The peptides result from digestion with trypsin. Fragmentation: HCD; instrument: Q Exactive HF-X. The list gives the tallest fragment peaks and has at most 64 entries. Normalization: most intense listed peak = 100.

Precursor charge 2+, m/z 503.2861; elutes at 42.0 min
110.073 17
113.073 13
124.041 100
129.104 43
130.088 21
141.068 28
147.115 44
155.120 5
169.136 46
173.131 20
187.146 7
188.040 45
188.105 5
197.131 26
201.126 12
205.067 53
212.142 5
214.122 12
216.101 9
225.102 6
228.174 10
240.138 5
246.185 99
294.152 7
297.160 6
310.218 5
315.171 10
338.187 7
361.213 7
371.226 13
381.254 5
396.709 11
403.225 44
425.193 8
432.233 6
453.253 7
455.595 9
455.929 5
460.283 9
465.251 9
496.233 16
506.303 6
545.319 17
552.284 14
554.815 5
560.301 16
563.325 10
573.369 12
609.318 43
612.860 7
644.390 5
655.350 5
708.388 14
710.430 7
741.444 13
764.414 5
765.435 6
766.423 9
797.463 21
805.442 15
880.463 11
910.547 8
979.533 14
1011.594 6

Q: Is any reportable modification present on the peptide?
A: Yes; oxidation on M8.

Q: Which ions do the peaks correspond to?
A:
147.115 → y1
294.152 → y2
425.193 → y3
496.233 → y4
609.318 → y5
708.388 → y6
805.442 → y7
403.225 → y7++
201.126 → b2
129.104 → y1-H2O
130.088 → y1-NH3
432.233 → y4-CH4SO
545.319 → y5-CH4SO
644.390 → y6-CH4SO
741.444 → y7-CH4SO
371.226 → y7-CH4SO++
173.131 → a2
310.218 → internal PVL
381.254 → internal PVLA

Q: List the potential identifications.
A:
  LSPVLAMM(ox)K: 0.95
  LSPVLAM(ox)MK: 0.05